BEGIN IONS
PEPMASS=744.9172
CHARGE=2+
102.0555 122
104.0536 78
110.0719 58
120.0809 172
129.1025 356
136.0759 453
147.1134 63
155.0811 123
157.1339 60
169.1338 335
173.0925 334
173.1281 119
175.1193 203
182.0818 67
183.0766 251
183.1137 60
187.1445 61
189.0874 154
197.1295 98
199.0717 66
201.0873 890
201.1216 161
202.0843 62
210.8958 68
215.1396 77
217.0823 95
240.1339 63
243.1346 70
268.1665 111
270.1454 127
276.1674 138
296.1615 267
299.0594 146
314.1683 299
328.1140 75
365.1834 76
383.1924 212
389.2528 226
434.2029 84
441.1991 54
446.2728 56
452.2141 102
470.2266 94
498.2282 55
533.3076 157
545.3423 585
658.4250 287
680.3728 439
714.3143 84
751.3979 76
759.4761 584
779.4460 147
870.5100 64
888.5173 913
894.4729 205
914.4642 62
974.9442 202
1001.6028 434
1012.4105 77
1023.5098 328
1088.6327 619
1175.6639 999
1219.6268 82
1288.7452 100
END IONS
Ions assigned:
mz,ion
1175.6639,y11
888.5173,y8
201.0873,b2
1088.6327,y10
545.3423,y5
759.4761,y7
1001.6028,y9
173.0925,a2
314.1683,b3
658.4250,y6
296.1615,b3-H2O
183.0766,b2-H2O
389.2528,y3
383.1924,b4-H2O
175.1193,y1
201.1216,LS internal
276.1674,y2
102.0555,a1
173.1281,LS-CO internal
1288.7452,y12
197.1295,TL-H2O internal
470.2266,b5-H2O
215.1396,TL internal
243.1346,LE internal
870.5100,y8-H2O
187.1445,TL-CO internal
183.1137,LS-H2O internal
Proposed peptide: EALSSLETLGVITR (0.99)
Cleavages seen: 11 of 13
Protein's organism: Bacillus subtilis
Order taken from the database: E1-A2, G10-V11

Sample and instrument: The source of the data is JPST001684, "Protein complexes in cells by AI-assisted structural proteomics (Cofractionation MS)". Taxon: Bacillus subtilis subsp. subtilis str. 168. Sample conditions: strain: 168. Digestion was done with trypsin. Acquisition was done on Q Exactive.